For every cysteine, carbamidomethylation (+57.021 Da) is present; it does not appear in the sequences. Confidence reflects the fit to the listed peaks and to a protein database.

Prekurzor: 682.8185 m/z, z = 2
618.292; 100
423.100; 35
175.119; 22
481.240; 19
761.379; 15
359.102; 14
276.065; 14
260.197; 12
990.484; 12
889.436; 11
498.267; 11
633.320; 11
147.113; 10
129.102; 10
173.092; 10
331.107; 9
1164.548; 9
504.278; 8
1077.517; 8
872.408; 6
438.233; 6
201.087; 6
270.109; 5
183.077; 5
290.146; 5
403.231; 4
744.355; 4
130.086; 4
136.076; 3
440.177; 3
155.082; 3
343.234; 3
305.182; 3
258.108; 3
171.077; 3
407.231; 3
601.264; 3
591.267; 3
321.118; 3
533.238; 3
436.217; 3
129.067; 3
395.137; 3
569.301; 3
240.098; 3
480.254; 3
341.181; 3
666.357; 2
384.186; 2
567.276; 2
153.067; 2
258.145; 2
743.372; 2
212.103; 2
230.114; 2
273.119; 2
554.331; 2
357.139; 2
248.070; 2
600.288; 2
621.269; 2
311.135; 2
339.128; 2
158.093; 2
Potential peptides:
1. EASSTQQETIDR (99%)
Modifications: none | Elemental formula: C53H89N17O25 | Theoretical neutral mass: 1363.6216 Da | Protein: Coiled-coil domain-containing protein 69 (CCDC69, A6NI79) | Position in protein: 125-136 | Order not fixed by the main ion series: none
Annotated peaks:
y1 +R 175.119
y2 +D 290.146
y3 +I 403.231
y4 +T 504.278
y5 +E 633.320
y6 +Q 761.379
y7 +Q 889.436
y8 +T 990.484
y9 +S 1077.517
y10 +S 1164.548
y11^2 +A 618.292
b2 +EA 201.087
y1-NH3 158.093
y2-NH3 273.119
y6-H2O 743.372
y6-NH3 744.355
y7-NH3 872.408
y7-H2O^2 436.217
b2-H2O 183.077
b3-H2O 270.109
b4-H2O 357.139
a2 173.092
int TQ-H2O 212.103
int TQ 230.114
int QE-H2O 240.098
int QE 258.108

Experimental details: Organism of origin: Homo sapiens. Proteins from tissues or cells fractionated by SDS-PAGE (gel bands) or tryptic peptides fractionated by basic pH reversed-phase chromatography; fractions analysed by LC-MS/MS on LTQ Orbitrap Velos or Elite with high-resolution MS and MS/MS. Recorded for this sample: clinical group: histologically normal; time: adult; material: colon; extract: SDS-PAGE gel protein fractionation; method: gel fractionation, LTQ Orbitrap Elite; fraction: 17. For digestion, trypsin was used. Fragmentation type: HCD.